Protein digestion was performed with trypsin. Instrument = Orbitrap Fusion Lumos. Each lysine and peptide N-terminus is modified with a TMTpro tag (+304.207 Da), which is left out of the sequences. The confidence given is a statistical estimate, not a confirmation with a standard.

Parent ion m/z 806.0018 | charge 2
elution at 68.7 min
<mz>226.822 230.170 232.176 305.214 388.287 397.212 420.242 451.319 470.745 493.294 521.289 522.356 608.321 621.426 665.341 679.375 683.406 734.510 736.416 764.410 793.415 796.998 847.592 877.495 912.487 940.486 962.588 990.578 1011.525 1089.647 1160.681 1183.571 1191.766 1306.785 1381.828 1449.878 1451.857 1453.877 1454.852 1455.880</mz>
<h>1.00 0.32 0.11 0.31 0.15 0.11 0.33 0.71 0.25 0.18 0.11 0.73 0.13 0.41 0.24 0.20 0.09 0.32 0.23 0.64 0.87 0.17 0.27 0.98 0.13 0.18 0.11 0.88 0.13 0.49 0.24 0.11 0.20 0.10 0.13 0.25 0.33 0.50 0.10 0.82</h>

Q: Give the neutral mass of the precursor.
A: Neutral mass: 1609.989 Da; formula: (m/z − 1.00728) × 2.

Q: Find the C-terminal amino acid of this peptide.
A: K, lysine.

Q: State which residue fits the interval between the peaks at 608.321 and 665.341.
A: The difference is 57.020, which corresponds to glycine (G), residue mass 57.021.

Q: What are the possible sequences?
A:
1) DTSGVLLVAK (99%)

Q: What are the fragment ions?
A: y1 (451.319), y2 (522.356), y3 (621.426), y4 (734.510), y5 (847.592), y9 (1191.766), b1 (420.242), b2 (521.289), b3 (608.321), b4 (665.341), b5 (764.410), b6 (877.495), b7 (990.578), b8 (1089.647), b9 (1160.681), a2 (493.294), a5 (736.416), a7 (962.588), precursor-H2O²⁺ (796.998), cleaved tag (305.214)

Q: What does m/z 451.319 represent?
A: The peak at m/z 451.319 is y1: the last residue (K), charge 1+.

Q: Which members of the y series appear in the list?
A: y1, y2, y3, y4, y5 and y9.